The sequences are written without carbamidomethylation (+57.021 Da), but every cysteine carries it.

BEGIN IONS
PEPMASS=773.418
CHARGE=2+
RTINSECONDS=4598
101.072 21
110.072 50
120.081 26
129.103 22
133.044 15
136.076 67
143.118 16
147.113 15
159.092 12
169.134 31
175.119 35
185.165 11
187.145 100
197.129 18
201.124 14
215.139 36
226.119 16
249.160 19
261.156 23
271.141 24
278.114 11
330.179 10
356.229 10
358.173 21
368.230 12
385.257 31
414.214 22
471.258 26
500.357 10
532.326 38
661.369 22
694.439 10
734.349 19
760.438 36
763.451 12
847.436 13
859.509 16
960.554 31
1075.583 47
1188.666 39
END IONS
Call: DK[+114.0429]LDTVVEFPIR
Assignment confidence: 99%
PTMs: a diglycine remnant of ubiquitin on K2
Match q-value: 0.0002
Protein: Ubiquitin carboxyl-terminal hydrolase 4 (USP4, Q13107)
Measured neutral mass: 1544.821 Da
Stretches of unproven order: D1-K2, P10-I11
Peaks accounted for:
imm F 120.08
y1 175.12
a2 330.18
b2 358.17
y3-NH3 368.23
y3 385.26
b3 471.26
y4 532.33
y5 661.37
y6 760.44
y7 859.51
y8 960.55
y9 1075.58
y10 1188.67

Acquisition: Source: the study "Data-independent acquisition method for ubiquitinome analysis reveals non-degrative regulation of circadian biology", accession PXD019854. This sample is of Homo sapiens origin. Sample conditions: strain: U2OS; material: cells; treatment: MG132 (proteasome inhibitor); dose: 10 µM; time: 4 h; medium: DMEM with 10% fetal bovine serum; extract: diGly (K-ε-GG) antibody enrichment; fraction: pool P1. Proteins were cut into peptides with trypsin. MS/MS on Q Exactive, fragmentation by HCD.